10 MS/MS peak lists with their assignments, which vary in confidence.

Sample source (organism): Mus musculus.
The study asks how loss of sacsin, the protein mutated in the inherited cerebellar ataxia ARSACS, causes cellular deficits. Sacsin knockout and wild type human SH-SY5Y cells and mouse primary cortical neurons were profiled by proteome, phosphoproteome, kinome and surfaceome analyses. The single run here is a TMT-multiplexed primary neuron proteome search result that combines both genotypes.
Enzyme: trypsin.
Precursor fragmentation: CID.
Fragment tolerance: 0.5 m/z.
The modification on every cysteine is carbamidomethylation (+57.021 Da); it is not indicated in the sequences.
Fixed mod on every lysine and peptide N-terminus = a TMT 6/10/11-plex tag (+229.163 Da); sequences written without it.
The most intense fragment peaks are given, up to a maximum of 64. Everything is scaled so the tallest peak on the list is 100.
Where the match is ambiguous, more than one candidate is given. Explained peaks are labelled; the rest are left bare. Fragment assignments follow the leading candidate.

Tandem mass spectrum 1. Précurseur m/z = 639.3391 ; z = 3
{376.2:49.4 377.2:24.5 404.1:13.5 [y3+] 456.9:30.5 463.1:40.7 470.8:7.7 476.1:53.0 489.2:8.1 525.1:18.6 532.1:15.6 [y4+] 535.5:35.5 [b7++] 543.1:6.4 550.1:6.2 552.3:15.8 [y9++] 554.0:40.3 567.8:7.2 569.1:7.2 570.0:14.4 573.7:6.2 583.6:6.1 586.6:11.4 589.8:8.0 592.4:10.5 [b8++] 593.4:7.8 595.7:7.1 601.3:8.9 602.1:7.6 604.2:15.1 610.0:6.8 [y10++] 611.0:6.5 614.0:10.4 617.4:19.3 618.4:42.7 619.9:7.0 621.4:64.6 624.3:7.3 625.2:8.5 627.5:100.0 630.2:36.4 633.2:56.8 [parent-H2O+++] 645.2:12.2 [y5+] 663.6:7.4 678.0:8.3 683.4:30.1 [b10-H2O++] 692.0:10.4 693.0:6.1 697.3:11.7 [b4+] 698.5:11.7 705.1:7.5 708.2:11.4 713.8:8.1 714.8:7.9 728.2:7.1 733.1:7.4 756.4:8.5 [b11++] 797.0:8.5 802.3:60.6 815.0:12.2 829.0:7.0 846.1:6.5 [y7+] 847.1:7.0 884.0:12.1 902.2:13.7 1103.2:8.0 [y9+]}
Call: LLLQDQENSLQDNR at M+1
Conf.: 0.90
Intensity explained: 20%
Organism: Mus musculus
Measured neutral mass: 1914.995 Da (M+1 peak)

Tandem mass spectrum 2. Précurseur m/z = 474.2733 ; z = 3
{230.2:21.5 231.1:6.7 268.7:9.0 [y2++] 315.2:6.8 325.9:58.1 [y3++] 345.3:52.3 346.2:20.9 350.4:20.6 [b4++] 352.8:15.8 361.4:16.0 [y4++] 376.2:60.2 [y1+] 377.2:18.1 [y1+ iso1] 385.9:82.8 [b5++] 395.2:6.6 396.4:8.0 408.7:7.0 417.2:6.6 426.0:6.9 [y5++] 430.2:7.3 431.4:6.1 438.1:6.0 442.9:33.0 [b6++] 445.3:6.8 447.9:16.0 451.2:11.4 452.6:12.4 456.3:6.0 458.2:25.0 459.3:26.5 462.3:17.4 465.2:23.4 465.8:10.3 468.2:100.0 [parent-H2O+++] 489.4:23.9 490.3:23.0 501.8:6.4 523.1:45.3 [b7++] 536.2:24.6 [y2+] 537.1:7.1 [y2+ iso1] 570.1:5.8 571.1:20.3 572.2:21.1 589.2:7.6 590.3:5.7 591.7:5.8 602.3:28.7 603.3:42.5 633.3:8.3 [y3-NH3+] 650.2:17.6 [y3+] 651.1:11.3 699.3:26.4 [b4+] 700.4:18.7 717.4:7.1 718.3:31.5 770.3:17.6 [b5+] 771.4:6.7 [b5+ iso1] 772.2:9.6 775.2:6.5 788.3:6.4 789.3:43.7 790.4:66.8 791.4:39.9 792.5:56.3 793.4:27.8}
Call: VLQEANCK at M+1
Conf.: 0.99
Intensity explained: 40%
Organism: Mus musculus
Measured neutral mass: 1419.798 Da (M+1 peak)

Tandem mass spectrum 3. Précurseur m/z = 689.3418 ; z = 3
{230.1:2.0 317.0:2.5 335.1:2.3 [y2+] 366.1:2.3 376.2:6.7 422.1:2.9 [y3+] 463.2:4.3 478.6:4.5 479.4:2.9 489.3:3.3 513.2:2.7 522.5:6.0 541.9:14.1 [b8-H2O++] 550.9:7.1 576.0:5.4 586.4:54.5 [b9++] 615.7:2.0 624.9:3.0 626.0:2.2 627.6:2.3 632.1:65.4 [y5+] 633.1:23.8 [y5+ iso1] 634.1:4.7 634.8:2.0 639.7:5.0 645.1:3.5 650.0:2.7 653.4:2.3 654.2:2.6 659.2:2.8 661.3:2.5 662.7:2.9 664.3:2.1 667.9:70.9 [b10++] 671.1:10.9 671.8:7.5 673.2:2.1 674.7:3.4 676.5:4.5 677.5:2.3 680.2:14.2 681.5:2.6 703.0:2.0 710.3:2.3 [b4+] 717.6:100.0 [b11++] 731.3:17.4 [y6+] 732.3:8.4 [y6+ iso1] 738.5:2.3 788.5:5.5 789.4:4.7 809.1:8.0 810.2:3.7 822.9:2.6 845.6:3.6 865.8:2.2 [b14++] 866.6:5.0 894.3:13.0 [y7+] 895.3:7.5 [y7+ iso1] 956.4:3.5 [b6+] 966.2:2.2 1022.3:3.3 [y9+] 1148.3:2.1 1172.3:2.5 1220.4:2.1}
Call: DMAYVFSGAYVPLSCR at M+1
Conf.: 0.99
Intensity explained: 68%
Organism: Mus musculus
Measured neutral mass: 2065.004 Da (M+1 peak)

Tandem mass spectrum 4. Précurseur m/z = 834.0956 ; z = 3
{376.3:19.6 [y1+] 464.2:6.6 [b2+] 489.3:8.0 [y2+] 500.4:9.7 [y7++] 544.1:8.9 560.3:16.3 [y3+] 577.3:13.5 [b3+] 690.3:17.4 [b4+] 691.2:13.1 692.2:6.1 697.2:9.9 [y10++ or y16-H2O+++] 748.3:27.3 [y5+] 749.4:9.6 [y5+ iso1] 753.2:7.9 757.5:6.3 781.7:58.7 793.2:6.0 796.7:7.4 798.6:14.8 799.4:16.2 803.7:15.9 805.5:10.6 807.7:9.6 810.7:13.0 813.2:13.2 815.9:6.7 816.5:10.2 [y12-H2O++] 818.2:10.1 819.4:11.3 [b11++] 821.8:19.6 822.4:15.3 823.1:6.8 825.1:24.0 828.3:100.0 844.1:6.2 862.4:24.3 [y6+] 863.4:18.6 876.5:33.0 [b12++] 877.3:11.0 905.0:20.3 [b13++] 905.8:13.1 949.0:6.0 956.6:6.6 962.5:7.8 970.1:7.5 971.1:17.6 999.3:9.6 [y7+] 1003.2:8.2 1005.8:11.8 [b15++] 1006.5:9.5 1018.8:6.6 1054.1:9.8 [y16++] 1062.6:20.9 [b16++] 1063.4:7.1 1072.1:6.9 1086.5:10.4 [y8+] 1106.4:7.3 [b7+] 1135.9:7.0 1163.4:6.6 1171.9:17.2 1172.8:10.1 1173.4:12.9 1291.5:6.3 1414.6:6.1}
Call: YALICQQCFSHNGMALK at M+1
Conf.: 0.99
Intensity explained: 34%
Organism: Mus musculus
Measured neutral mass: 2499.265 Da (M+1 peak)

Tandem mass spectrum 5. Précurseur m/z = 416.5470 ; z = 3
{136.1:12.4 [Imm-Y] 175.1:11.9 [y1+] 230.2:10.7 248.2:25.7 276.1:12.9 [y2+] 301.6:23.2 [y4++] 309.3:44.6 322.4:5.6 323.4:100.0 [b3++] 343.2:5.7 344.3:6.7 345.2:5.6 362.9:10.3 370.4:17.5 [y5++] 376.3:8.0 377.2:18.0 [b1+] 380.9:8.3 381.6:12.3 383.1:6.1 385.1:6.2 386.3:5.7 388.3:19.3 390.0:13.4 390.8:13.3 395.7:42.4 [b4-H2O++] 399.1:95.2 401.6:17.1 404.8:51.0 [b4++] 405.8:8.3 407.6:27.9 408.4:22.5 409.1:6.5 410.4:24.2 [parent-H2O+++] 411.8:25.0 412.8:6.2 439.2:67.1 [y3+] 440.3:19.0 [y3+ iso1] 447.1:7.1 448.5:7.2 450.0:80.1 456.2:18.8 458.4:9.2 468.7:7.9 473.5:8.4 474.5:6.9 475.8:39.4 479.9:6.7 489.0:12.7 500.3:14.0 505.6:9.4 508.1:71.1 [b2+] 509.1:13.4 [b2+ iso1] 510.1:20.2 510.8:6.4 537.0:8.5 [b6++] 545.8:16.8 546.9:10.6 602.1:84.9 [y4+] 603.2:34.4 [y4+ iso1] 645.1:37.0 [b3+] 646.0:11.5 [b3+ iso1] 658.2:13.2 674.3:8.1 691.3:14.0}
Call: FMHYYTR at M+1
Conf.: 0.99
Intensity explained: 47%
Organism: Mus musculus
Measured neutral mass: 1246.619 Da (M+1 peak)

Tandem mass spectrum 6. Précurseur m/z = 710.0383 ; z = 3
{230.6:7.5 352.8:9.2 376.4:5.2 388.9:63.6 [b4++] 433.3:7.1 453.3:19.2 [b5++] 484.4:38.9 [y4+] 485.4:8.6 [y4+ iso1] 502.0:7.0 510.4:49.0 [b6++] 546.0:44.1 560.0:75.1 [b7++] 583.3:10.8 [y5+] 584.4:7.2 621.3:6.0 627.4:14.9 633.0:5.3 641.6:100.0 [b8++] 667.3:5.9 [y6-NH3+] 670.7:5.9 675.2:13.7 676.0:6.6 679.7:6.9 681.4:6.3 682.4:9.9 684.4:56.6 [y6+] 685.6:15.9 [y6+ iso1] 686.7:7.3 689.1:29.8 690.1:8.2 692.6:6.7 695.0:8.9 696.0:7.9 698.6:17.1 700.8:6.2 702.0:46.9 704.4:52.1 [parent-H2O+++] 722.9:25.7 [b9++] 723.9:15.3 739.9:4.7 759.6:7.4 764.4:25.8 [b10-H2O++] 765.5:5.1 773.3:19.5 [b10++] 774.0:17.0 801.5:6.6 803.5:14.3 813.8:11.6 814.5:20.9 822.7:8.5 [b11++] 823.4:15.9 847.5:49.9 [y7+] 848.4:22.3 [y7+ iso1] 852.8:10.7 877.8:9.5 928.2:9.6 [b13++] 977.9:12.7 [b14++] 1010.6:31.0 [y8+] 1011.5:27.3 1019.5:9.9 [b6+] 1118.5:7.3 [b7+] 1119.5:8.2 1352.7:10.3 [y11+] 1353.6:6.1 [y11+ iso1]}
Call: RGW[Dioxidation]DENVYYTVPLVR
Conf.: 0.85
Competing matches: something else - 0.15
Intensity explained: 61%
Organism: Mus musculus
Measured neutral mass: 2127.093 Da

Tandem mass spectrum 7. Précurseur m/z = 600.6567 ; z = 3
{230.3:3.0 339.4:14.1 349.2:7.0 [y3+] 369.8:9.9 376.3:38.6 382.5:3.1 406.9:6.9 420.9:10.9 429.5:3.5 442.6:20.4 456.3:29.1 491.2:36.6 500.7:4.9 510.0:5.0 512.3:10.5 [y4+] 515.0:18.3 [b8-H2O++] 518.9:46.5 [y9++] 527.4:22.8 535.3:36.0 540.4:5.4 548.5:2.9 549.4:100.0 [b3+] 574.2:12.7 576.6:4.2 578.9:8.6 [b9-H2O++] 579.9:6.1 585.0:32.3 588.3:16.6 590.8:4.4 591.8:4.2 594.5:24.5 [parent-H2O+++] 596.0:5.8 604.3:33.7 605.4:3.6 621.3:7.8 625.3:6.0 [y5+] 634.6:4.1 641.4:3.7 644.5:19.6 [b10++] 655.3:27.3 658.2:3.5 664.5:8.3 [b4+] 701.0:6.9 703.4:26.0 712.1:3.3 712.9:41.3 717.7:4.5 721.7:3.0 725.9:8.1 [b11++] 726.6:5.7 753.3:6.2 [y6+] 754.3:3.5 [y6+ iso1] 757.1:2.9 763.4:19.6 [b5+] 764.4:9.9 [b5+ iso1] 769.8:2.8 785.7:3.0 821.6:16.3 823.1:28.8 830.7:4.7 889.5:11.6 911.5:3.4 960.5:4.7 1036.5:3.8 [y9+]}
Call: AFTDVPSVQIYSSR at M+1
Conf.: 0.99
Intensity explained: 34%
Organism: Mus musculus
Measured neutral mass: 1798.948 Da (M+1 peak)

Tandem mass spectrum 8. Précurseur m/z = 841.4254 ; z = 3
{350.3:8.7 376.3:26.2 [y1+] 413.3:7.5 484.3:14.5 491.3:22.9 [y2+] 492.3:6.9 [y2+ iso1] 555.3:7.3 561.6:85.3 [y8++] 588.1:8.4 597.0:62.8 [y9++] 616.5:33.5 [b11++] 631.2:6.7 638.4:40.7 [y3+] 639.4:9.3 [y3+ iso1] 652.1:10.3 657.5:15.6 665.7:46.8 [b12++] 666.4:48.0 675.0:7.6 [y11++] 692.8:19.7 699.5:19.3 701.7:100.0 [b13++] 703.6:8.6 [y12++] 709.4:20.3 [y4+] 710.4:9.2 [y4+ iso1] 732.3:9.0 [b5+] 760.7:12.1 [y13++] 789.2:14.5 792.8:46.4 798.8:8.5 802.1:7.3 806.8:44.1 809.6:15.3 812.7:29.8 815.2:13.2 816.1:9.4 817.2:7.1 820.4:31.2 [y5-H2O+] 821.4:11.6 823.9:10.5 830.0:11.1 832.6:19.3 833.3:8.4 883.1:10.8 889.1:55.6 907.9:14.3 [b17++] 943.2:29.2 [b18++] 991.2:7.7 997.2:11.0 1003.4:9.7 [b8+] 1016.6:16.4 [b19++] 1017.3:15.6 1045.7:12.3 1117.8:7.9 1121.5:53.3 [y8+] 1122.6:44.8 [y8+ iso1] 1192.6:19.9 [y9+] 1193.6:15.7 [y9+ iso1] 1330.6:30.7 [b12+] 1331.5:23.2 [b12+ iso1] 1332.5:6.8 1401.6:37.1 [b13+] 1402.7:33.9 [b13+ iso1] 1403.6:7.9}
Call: GCGEVN[Deamidated]GVNGGVAPSVEAFDK
Conf.: 0.75
Competing matches: GCGEVNGVN[Deamidated]GGVAPSVEAFDK - 0.15
Organism: Mus musculus
Measured neutral mass: 2521.254 Da

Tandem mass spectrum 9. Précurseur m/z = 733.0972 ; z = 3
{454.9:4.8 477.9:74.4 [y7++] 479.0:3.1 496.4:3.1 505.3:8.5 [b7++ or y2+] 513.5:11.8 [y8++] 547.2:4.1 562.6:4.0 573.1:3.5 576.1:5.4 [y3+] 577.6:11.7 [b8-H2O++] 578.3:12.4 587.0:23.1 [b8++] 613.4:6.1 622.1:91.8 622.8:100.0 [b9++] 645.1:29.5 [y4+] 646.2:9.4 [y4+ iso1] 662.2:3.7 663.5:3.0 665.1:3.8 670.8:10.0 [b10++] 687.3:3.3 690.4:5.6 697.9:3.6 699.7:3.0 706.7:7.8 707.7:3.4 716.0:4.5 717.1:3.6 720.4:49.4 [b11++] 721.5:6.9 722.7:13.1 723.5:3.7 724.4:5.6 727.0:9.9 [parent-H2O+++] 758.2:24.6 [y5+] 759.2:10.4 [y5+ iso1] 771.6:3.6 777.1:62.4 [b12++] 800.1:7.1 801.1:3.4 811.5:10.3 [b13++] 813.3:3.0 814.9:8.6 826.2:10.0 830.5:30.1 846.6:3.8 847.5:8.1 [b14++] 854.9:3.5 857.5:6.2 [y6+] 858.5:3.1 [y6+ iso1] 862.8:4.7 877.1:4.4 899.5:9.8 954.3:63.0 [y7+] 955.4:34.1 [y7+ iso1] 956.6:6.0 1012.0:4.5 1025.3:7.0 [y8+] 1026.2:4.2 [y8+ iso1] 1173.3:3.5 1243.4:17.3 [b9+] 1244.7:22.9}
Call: IHFPLATYAPVIS[Dehydrated]AEK
Conf.: 0.90
Intensity explained: 64%
Measured neutral mass: 2196.270 Da

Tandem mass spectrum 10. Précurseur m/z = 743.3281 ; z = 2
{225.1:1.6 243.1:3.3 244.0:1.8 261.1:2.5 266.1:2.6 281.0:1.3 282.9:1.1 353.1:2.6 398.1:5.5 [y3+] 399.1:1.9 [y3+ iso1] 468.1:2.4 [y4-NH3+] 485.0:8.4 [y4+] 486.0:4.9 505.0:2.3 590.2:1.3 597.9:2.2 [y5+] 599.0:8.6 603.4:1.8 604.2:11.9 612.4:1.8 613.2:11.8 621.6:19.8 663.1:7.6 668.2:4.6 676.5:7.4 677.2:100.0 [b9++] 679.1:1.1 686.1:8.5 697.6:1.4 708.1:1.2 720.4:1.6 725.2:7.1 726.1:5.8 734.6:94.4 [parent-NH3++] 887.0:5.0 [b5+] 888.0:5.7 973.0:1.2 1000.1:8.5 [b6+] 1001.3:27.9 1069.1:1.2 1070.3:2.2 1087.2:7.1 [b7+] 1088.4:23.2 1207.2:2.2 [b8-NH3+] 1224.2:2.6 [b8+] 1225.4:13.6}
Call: SCCSYISHQN at M+1
Conf.: 0.99
Intensity explained: 54%
Organism: Mus musculus
Measured neutral mass: 1484.642 Da (M+1 peak)